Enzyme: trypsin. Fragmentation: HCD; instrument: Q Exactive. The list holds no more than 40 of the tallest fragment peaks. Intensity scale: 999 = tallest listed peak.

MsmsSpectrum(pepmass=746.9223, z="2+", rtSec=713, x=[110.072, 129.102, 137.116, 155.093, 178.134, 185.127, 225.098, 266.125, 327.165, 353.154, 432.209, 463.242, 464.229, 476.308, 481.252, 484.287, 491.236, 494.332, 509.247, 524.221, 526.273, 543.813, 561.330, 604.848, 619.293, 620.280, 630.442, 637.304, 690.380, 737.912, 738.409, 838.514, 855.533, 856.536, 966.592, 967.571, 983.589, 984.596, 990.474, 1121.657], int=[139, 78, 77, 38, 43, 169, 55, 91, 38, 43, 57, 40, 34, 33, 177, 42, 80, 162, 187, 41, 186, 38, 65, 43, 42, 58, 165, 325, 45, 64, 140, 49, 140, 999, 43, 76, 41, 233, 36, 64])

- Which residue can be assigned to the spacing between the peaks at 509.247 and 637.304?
  Subtraction gives 128.057, which matches the residue mass of glutamine (Q) (128.059).

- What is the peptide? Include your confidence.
  1) LGNSHQPEK(+8.01)PLVR(+10.01), probability 99%

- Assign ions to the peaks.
  110.072 H immonium, 185.127 y1, 225.098 internal SH, 266.125 internal HQ, 353.154 internal SHQ, 432.209 b8^2, 481.252 a5, 484.287 y8-17^2, 491.236 b5-18, 494.332 y4, 509.247 b5, 561.330 y9^2, 604.848 y10^2, 619.293 b6-18, 620.280 b6-17, 630.442 y5, 637.304 b6, 690.380 y12^2, 737.912 prec-18^2, 738.409 prec-17^2, 856.536 y7, 966.592 y8-18, 967.571 y8-17, 984.596 y8, 1121.657 y9

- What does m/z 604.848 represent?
  It is y10^2 at m/z 604.848: the last 10 residues (SHQPEKPLVR), charge 2+.

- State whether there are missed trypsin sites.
  Count: 0.

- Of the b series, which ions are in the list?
  b5, b6 and b8.

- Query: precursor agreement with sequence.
  Calculated m/z 746.9211 implies an error of +1.6 ppm.